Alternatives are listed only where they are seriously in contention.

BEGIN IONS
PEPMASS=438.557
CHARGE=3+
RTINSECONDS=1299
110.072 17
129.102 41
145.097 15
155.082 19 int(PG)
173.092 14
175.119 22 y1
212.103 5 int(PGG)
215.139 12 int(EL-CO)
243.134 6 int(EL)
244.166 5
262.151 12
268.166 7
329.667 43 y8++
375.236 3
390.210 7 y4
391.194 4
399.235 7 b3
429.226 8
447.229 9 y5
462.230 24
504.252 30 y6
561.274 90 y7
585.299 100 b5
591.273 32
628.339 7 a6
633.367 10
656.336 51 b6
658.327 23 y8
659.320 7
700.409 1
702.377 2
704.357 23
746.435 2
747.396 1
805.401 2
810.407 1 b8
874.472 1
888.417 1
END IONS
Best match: RELADAPGGGGGTR
Match probability: 0.99
Molecular formula: C52H88N20O20 | Theoretical neutral mass: 1312.6484 Da | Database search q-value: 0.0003 | Measured neutral mass: 1312.649 Da

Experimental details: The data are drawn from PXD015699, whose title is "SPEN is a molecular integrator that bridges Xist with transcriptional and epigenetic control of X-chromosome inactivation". Sample organism: Mus musculus. Recorded for this sample: material: nuclear extract; extract: GFP-trap immunoprecipitate. The protein sample was treated with trypsin for digestion. Fragmentation by HCD; spectra measured on Q Exactive HF-X.